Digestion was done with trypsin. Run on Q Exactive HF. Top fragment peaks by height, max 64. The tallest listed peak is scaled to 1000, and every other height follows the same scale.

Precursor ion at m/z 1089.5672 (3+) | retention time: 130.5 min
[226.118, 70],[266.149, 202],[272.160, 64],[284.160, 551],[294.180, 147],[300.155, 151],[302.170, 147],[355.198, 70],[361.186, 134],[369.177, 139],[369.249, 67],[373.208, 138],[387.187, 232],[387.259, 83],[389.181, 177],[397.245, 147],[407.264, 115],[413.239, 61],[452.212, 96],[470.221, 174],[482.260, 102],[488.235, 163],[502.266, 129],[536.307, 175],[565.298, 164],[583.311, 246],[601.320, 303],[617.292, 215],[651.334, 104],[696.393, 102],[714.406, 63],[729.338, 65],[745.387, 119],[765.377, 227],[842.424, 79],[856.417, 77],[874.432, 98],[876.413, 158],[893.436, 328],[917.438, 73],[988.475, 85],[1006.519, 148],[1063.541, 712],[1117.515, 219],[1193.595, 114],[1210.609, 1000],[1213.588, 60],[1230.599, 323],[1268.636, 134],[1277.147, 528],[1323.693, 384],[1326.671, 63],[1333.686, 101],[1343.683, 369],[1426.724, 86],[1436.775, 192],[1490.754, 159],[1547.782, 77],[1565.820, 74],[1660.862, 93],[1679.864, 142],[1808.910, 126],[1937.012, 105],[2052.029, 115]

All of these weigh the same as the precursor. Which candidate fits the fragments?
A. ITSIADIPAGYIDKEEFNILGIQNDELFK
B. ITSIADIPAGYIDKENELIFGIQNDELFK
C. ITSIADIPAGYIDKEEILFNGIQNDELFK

ITSIADIPAGYIDKENELIFGIQNDELFK (B). Totals of matched b and y ions: 18 for A, 22 for B and 18 for C.

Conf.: near certain
Marked peaks:
| m/z | ion |
|---|---|
| 226.118 | int PAG |
| 272.160 | int SIA |
| 284.160 | b3-H2O |
| 294.180 | y2 |
| 300.155 | int IAD |
| 302.170 | b3 |
| 373.208 | int TSIA |
| 387.187 | int SIAD |
| 389.181 | int PAGY |
| 397.245 | b4-H2O |
| 407.264 | y3 |
| 413.239 | int IADI |
| 502.266 | int PAGYI |
| 536.307 | y4 |
| 583.311 | b6-H2O |
| 601.320 | b6 |
| 617.292 | int PAGYID |
| 651.334 | y5 |
| 696.393 | b7-H2O |
| 714.406 | b7 |
| 765.377 | y6 |
| 842.424 | b16-H2O²⁺ |
| 876.413 | y7-NH3 |
| 893.436 | y7 |
| 1006.519 | y8 |
| 1063.541 | y9 |
| 1210.609 | y10 |
| 1268.636 | y22-NH3²⁺ |
| 1277.147 | y22²⁺ |
| 1323.693 | y11 |
| 1333.686 | y23²⁺ |
| 1426.724 | y25²⁺ |
| 1436.775 | y12 |
| 1565.820 | y13 |
| 1679.864 | y14 |
| 1808.910 | y15 |
| 1937.012 | y16 |
| 2052.029 | y17 |